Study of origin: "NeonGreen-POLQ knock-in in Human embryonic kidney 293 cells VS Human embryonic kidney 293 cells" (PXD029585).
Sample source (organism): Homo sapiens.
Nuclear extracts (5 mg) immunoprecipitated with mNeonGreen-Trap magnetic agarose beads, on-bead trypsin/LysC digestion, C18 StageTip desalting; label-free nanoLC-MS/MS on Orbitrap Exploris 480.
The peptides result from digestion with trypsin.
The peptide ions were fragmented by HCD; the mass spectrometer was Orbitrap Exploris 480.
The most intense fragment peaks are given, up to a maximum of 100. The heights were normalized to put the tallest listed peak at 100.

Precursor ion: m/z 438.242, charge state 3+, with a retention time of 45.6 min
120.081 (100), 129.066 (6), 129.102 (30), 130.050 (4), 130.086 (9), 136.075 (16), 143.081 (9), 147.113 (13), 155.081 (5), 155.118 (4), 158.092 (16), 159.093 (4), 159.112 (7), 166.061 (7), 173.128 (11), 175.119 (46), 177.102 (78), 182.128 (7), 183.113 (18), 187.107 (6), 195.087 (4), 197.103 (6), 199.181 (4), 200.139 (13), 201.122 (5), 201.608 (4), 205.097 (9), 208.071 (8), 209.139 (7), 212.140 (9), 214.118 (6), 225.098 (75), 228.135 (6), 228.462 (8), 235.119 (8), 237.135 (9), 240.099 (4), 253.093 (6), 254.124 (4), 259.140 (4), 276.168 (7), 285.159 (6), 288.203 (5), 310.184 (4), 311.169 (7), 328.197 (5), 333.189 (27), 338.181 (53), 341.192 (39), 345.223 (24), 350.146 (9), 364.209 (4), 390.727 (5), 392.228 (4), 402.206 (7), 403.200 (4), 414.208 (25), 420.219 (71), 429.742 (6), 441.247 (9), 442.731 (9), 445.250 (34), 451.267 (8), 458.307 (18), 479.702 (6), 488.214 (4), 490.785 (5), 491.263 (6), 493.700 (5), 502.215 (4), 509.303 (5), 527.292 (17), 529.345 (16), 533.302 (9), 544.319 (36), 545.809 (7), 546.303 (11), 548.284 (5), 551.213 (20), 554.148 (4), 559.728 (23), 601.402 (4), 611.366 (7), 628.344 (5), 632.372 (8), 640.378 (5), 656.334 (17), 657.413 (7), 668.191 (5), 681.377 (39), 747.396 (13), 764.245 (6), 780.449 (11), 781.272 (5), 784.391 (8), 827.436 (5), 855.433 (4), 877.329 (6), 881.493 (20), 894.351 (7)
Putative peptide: GFQVTVHVGNVR
P(correct): 0.99
PTMs: none
Explained intensity: 42%
Source protein: GTP-binding protein 2 (GTPBP2, Q9BX10)
Precursor neutral mass: 1311.704 Da
Order taken from the database: G9-V11
Annotation: 175.119 y(1), 445.250 y(4), 544.319 y(5), 681.377 y(6), 341.192 y(6) 2+, 780.449 y(7), 390.727 y(7) 2+, 881.493 y(8), 441.247 y(8) 2+, 490.785 y(9) 2+, 628.344 y(11) 2+, 205.097 b(2), 158.092 y(1)-NH3, 527.292 y(5)-NH3, 545.809 y(10)-H2O 2+, 546.303 y(10)-NH3 2+, 414.208 b(4)-H2O, 177.102 a(2), 338.181 internal-TVH, 120.081 Imm-F